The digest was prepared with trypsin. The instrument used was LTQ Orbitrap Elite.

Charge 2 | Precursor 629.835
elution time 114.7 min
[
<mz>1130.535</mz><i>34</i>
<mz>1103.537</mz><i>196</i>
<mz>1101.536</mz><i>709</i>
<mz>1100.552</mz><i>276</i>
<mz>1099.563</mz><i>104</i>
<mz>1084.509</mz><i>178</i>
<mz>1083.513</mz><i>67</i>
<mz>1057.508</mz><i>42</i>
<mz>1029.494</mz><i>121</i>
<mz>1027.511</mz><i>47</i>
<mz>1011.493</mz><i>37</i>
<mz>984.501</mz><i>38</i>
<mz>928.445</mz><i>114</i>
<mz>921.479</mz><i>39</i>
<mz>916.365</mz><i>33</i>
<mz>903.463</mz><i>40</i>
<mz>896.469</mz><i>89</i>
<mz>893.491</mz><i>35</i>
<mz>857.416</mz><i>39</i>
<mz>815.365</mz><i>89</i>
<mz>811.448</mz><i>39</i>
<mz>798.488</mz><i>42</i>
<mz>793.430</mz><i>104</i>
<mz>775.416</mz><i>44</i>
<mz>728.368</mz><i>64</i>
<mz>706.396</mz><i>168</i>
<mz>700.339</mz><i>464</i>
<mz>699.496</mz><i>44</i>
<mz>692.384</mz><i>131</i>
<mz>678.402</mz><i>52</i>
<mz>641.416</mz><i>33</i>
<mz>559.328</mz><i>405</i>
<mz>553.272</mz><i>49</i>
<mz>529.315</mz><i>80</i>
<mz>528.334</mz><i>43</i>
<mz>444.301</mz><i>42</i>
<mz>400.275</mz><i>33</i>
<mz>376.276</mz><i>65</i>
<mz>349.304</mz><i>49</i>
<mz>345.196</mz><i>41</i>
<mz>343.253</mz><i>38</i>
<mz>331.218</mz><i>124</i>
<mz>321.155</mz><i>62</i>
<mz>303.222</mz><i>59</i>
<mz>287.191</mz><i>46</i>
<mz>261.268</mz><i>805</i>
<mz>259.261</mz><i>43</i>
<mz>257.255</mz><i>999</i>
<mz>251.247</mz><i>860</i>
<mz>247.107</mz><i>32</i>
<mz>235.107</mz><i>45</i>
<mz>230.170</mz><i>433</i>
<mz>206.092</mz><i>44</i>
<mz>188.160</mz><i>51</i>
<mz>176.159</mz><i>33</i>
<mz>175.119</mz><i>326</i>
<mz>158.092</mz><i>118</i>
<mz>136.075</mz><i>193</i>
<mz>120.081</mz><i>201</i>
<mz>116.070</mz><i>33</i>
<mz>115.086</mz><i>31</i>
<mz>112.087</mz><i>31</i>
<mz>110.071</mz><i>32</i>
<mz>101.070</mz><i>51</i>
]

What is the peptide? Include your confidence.
[TMT6plex]-TIDFSQYR - high

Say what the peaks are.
[(175.119, "y(1)"), (553.272, "y(4)"), (700.339, "y(5)"), (815.365, "y(6)"), (928.445, "y(7)"), (331.218, "b(1)"), (444.301, "b(2)"), (559.328, "b(3)"), (706.396, "b(4)"), (793.430, "b(5)"), (921.479, "b(6)"), (158.092, "y(1)-NH3"), (321.155, "y(2)-NH3"), (775.416, "b(5)-H2O"), (303.222, "a(1)"), (678.402, "a(4)"), (893.491, "a(6)"), (101.070, "Imm-Q"), (112.087, "Imm-R-NH3"), (120.081, "Imm-F"), (136.075, "Imm-Y"), (230.170, "cleaved tag")]